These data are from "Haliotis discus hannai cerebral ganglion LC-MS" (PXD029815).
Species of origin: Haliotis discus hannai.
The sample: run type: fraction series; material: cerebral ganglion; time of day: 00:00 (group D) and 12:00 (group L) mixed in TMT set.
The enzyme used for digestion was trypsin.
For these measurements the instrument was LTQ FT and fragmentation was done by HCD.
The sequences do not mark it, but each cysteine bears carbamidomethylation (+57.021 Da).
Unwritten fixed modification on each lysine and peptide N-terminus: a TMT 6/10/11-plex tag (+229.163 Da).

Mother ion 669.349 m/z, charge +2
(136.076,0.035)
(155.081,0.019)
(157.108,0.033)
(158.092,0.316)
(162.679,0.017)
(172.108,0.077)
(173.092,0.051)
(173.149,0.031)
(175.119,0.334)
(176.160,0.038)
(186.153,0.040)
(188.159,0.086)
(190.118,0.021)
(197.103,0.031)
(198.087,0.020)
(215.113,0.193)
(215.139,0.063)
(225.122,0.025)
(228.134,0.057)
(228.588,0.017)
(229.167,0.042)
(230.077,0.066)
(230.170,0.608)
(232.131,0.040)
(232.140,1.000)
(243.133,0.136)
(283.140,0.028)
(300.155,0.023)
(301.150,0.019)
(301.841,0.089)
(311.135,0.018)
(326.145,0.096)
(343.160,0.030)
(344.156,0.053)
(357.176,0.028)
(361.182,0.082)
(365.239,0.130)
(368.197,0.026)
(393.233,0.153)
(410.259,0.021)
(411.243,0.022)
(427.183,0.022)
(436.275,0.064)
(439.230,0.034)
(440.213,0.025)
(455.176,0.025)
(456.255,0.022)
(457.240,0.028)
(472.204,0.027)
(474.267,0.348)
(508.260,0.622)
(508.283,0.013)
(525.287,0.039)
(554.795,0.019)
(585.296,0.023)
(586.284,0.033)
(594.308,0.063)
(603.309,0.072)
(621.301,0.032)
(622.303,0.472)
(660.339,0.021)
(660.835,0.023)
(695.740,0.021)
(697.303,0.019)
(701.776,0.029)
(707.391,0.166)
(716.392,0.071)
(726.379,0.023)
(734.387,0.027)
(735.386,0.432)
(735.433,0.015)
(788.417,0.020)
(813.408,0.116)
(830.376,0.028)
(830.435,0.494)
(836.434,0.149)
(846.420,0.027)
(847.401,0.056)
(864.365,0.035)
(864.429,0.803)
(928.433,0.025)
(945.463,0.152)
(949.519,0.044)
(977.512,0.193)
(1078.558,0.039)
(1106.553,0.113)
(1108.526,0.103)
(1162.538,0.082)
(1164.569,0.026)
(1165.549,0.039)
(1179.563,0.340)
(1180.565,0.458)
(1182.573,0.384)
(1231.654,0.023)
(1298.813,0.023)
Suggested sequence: YDNLELEGR (confidence 99%)
Mods: only the fixed ones
Formula: C55[13C]4H93N14[15N]O20
Calculated monoisotopic mass: 1336.6826 Da
Matched intensity: 74%
Source protein: Hemocyanin type 1 (A0A7R6RYX0)
Position in protein: 1966-1974
Precursor neutral mass: 1336.683 Da
Residues the ladder does not order: none
Fragment annotation: 136.076 [imm(Y)], 157.108 [y1-H2O], 158.092 [y1-NH3], 175.119 [y1], 215.113 [y2-NH3], 215.139 [int(LE-CO)], 225.122 [int(LE-H2O)], 228.134 [int(NL)], 230.077 [int(DN)], 230.170 [whole tag], 232.140 [y2], 243.133 [int(LE)], 300.155 [int(LEG)], 343.160 [int(DNL)], 344.156 [y3-NH3], 357.176 [int(NLE)], 361.182 [y3], 365.239 [a1], 393.233 [b1], 456.255 [y4-H2O], 457.240 [y4-NH3], 472.204 [int(DNLE)], 474.267 [y4], 508.260 [b2], 585.296 [y5-H2O], 586.284 [y5-NH3], 594.308 [a3], 603.309 [y5], 622.303 [b3], 660.339 [p-H2O^2], 660.835 [p-NH3^2], 707.391 [a4], 716.392 [y6], 735.386 [b4], 813.408 [y7-NH3], 830.435 [y7], 836.434 [a5], 846.420 [b5-H2O], 847.401 [b5-NH3], 864.429 [b5], 928.433 [y8-NH3], 945.463 [y8], 949.519 [a6], 977.512 [b6], 1078.558 [a7], 1106.553 [b7]